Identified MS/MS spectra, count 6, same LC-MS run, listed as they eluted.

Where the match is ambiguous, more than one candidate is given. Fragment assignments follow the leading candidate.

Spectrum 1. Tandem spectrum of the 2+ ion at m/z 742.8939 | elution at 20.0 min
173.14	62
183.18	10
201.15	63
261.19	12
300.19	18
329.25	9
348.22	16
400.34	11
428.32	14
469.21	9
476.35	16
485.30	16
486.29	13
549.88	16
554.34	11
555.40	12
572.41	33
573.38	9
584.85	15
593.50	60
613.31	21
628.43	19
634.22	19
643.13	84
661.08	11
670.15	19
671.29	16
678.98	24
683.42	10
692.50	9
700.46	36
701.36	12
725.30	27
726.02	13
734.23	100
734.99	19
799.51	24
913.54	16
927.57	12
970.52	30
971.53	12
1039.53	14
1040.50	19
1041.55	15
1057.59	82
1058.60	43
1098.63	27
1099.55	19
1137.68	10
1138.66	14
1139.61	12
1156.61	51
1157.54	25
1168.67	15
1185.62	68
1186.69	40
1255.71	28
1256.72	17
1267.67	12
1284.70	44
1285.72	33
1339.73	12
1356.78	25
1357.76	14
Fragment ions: [(261.19, "y2"), (329.25, "b3"), (348.22, "y3"), (400.34, "a4 or y7++"), (428.32, "b4"), (485.30, "y4"), (554.34, "y5-H2O or b6-H2O"), (555.40, "b6-NH3"), (572.41, "b6 or y5"), (628.43, "y12++"), (670.15, "b13++ or y13-H2O++"), (678.98, "y13++"), (734.23, "precursor-H2O++"), (799.51, "y7"), (913.54, "y8 or b9"), (970.52, "y9"), (971.53, "y9 M+1"), (1039.53, "y10-H2O"), (1040.50, "y10-NH3"), (1041.55, "y10-NH3 M+1"), (1057.59, "y10"), (1058.60, "y10 M+1"), (1137.68, "b11"), (1138.66, "y11-H2O"), (1156.61, "y11"), (1157.54, "y11 M+1"), (1255.71, "y12"), (1256.72, "y12 M+1"), (1339.73, "y13-NH3"), (1356.78, "y13"), (1357.76, "y13 M+1")]
ID: KTVVSGNQVSHSNK
Posterior probability: 99%
Modifications: none
Formula: C61H105N21O22
Measured neutral mass: 1483.773 Da

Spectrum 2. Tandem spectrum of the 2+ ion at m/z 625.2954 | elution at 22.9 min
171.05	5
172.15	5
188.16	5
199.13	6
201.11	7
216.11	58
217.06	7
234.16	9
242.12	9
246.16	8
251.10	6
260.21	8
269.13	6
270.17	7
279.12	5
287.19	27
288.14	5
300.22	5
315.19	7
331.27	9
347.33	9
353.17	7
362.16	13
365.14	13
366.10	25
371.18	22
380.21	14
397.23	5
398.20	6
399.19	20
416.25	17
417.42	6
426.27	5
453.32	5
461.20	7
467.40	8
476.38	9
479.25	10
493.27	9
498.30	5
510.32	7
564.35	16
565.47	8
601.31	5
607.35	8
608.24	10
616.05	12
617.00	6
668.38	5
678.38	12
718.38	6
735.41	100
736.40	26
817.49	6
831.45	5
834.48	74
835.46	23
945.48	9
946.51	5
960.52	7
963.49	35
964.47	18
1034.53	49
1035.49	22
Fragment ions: [(188.16, "a2"), (199.13, "b2-NH3"), (216.11, "b2"), (234.16, "y2"), (269.13, "b3-H2O"), (270.17, "b3-NH3"), (287.19, "b3"), (365.14, "y3"), (398.20, "b4-H2O"), (399.19, "b4-NH3"), (416.25, "b4"), (417.42, "b4 M+1"), (493.27, "y4"), (498.30, "b5-NH3"), (564.35, "y5"), (565.47, "y5 M+1"), (668.38, "b7-H2O"), (678.38, "y6"), (718.38, "y7-NH3"), (735.41, "y7"), (736.40, "y7 M+1"), (817.49, "y8-NH3"), (834.48, "y8"), (835.46, "y8 M+1"), (945.48, "y9-H2O"), (963.49, "y9"), (964.47, "y9 M+1"), (1034.53, "y10"), (1035.49, "y10 M+1")]
ID: TNAEVGNAQMSK
Posterior probability: 99%
Modifications: none
Formula: C49H84N16O20S
Measured neutral mass: 1248.576 Da

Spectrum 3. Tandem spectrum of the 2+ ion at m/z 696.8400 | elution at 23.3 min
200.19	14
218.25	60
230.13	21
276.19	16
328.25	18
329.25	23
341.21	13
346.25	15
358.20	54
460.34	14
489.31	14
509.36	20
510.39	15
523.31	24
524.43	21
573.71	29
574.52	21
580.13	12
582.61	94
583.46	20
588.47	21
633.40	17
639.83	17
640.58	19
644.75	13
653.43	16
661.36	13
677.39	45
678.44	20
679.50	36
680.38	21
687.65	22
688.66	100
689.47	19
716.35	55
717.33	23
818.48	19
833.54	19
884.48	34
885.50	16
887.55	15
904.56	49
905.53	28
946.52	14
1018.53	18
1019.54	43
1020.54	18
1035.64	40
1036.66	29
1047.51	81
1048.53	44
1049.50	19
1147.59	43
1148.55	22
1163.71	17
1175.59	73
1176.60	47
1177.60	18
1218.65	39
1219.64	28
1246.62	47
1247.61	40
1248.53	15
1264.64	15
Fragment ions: [(200.19, "y2-H2O"), (218.25, "y2"), (230.13, "b2"), (328.25, "y3-H2O"), (329.25, "y3-NH3"), (341.21, "b3-NH3"), (346.25, "y3"), (358.20, "b3"), (489.31, "b4"), (509.36, "y4"), (582.61, "y10++"), (588.47, "b10++"), (639.83, "y11++"), (677.39, "y6"), (678.44, "y6 M+1"), (716.35, "b6"), (717.33, "b6 M+1"), (833.54, "y7"), (884.48, "b8"), (885.50, "b8 M+1"), (887.55, "y8-NH3"), (904.56, "y8"), (905.53, "y8 M+1"), (1018.53, "y9-NH3"), (1035.64, "y9"), (1036.66, "y9 M+1"), (1047.51, "b9"), (1048.53, "b9 M+1"), (1163.71, "y10"), (1175.59, "b10"), (1176.60, "b10 M+1"), (1246.62, "b11"), (1247.61, "b11 M+1")]
ID: NDQMARPAYQAK
Posterior probability: 99%
Modifications: none
Formula: C58H93N19O19S
Measured neutral mass: 1391.665 Da

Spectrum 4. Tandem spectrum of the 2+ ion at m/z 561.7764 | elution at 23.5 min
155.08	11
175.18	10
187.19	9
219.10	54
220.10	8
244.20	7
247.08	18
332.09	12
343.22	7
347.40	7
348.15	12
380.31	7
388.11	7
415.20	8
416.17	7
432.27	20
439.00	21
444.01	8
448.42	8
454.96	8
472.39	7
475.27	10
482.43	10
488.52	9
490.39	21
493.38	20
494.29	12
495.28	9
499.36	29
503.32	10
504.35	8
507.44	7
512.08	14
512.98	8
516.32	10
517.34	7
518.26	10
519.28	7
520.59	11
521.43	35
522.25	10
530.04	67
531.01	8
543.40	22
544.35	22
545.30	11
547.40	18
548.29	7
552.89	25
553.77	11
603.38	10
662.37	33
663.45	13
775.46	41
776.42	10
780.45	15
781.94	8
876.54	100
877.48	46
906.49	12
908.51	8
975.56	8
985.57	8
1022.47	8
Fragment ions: [(175.18, "y1"), (219.10, "a2"), (247.08, "b2"), (348.15, "b3"), (388.11, "y6++"), (432.27, "y3"), (439.00, "y7++"), (488.52, "y8++"), (547.40, "y4"), (552.89, "precursor-H2O++"), (662.37, "y5"), (663.45, "y5 M+1"), (775.46, "y6"), (776.42, "y6 M+1"), (876.54, "y7"), (877.48, "y7 M+1"), (975.56, "y8")]
ID: M[Oxidation]VTLDDKER
Posterior probability: 99%
Modifications: oxidation on M1
Formula: C45H79N13O18S
Measured neutral mass: 1121.538 Da

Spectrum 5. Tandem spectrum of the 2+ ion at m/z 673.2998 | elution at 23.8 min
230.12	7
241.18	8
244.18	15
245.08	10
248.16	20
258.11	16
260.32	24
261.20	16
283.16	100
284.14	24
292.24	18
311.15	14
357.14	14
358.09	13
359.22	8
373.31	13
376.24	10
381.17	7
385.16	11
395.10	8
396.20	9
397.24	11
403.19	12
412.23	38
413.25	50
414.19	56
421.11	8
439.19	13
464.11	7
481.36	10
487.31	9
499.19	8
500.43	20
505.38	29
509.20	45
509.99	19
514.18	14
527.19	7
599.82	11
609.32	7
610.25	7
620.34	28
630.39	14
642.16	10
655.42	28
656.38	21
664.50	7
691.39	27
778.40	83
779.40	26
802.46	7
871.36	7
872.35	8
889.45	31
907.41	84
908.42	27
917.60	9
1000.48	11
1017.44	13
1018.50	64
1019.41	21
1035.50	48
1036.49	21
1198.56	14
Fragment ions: [(230.12, "y2-H2O"), (248.16, "y2"), (283.16, "a2"), (311.15, "b2"), (376.24, "y3"), (439.19, "b3"), (487.31, "y4-H2O"), (505.38, "y4"), (599.82, "y10++"), (620.34, "y5"), (655.42, "b5"), (664.50, "precursor-H2O++"), (691.39, "y6"), (778.40, "y7"), (779.40, "y7 M+1"), (907.41, "y8"), (908.42, "y8 M+1"), (1018.50, "y9-NH3"), (1019.41, "y9-NH3 M+1"), (1035.50, "y9"), (1036.49, "y9 M+1"), (1198.56, "y10")]
ID: FYQESADEQTK
Posterior probability: 99%
Modifications: none
Formula: C58H84N14O23
Measured neutral mass: 1344.585 Da

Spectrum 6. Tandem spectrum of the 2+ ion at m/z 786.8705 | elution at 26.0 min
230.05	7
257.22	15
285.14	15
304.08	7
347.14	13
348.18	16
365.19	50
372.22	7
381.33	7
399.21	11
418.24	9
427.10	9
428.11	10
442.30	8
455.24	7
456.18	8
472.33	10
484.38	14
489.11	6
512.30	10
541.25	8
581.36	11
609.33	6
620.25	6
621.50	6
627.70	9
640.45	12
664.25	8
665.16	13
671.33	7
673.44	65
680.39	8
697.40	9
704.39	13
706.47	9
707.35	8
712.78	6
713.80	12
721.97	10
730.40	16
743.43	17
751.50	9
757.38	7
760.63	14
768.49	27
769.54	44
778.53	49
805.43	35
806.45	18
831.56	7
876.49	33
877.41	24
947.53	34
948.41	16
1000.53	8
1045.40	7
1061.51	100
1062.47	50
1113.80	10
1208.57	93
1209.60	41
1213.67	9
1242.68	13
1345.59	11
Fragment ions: [(304.08, "y2"), (348.18, "b3-NH3"), (365.19, "b3"), (418.24, "y4"), (472.33, "y5-NH3"), (484.38, "a4"), (512.30, "b4"), (609.33, "b5-NH3"), (620.25, "y6"), (673.44, "y13++"), (680.39, "b6-NH3"), (697.40, "b6"), (730.40, "y7-H2O or y14++"), (751.50, "b7-NH3"), (768.49, "b7"), (805.43, "y8"), (806.45, "y8 M+1"), (876.49, "y9"), (877.41, "y9 M+1"), (947.53, "y10"), (948.41, "y10 M+1"), (1061.51, "y11"), (1062.47, "y11 M+1"), (1208.57, "y12"), (1209.60, "y12 M+1"), (1345.59, "y13")]
ID: INHFNAAGQMAGGER
Posterior probability: 99%
Modifications: none
Formula: C65H101N23O21S
Measured neutral mass: 1571.726 Da

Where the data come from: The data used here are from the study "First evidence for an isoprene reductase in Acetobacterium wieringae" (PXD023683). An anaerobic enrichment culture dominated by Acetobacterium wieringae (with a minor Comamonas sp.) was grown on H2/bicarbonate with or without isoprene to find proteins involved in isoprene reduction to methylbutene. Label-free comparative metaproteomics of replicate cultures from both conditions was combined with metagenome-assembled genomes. The sample: organism: enrichment culture (Acetobacterium wieringae and Comamonas sp.); material: cells; medium: H2/bicarbonate minimal medium; treatment: isoprene; time: 10 days. Protease used: trypsin. Instrument: Orbitrap Fusion Lumos; fragmentation: HCD. Fragments were measured at unit resolution, so match them within 0.5 m/z.